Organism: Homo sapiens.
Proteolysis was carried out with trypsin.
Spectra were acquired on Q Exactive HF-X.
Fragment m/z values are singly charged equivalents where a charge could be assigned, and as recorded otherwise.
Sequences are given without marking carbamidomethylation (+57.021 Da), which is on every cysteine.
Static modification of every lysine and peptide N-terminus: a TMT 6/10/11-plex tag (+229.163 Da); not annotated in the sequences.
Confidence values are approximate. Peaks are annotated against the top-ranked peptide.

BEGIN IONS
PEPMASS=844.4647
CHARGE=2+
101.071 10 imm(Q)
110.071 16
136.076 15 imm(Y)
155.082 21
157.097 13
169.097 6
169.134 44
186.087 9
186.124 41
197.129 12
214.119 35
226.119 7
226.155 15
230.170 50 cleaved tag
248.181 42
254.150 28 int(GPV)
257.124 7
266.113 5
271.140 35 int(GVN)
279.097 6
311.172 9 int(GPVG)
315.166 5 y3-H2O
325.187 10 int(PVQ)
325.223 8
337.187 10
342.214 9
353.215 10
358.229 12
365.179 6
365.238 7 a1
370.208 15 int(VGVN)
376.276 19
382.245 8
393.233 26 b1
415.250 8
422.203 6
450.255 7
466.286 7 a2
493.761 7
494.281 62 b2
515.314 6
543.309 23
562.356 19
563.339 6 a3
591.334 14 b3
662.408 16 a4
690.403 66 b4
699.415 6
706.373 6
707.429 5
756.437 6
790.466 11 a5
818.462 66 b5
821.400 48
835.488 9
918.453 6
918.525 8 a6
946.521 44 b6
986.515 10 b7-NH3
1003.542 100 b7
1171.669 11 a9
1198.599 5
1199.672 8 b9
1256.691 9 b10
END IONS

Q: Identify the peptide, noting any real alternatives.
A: YTPVQQGPVGVNVT (prob. 0.99)

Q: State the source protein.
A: Filamin-A (FLNA, P21333), residues 937 to 950.